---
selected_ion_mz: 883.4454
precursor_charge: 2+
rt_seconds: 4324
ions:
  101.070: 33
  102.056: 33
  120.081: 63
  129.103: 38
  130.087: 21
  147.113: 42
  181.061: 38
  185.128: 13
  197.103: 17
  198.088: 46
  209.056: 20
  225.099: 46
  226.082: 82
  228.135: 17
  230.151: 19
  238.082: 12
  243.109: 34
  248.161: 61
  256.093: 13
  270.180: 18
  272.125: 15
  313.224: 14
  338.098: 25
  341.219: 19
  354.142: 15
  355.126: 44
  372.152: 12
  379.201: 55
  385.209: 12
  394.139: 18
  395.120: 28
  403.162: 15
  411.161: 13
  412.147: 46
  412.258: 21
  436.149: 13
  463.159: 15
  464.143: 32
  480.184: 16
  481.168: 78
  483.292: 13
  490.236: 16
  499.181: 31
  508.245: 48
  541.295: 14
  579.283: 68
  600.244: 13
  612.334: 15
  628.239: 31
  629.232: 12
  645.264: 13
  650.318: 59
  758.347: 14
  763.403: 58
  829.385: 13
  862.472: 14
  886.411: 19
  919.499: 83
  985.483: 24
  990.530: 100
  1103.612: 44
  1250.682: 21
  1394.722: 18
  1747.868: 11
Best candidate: QNEGSFLAGVLAAEMTK, probability 0.99
Calculated mass: 1764.8716 Da
Error: +2.6 ppm
Matched intensity: 72%
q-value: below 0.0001
Order not shown by the fragments: Q1-N2, G4-S5
What each peak is:
- 101.070: a1
- 102.056: imm(E)
- 120.081: imm(F)
- 129.103: y1-H2O
- 130.087: y1-NH3
- 147.113: y1
- 185.128: int. LA
- 225.099: b2-H2O
- 226.082: b2-NH3
- 228.135: int. AGV
- 230.151: y2-H2O
- 243.109: b2
- 248.161: y2
- 270.180: int. GVL
- 272.125: int. AAE
- 341.219: int. LAGV
- 354.142: b3-H2O
- 355.126: b3-NH3
- 372.152: b3
- 379.201: y3
- 385.209: int. LAAE
- 403.162: int. AAEM
- 411.161: b4-H2O
- 412.147: b4-NH3
- 490.236: y4-H2O
- 499.181: b5-NH3
- 508.245: y4
- 579.283: y5
- 645.264: b6-H2O
- 650.318: y6
- 758.347: b7-H2O
- 763.403: y7
- 829.385: b8-H2O
- 862.472: y8
- 886.411: b9-H2O
- 919.499: y9
- 985.483: b10-H2O
- 990.530: y10
- 1103.612: y11
- 1250.682: y12

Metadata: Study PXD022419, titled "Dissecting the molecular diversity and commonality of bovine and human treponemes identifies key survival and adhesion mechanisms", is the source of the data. Sample conditions: material: cell pellet. Peptides were produced with trypsin as the protease. Mass spectrometer used: Q Exactive.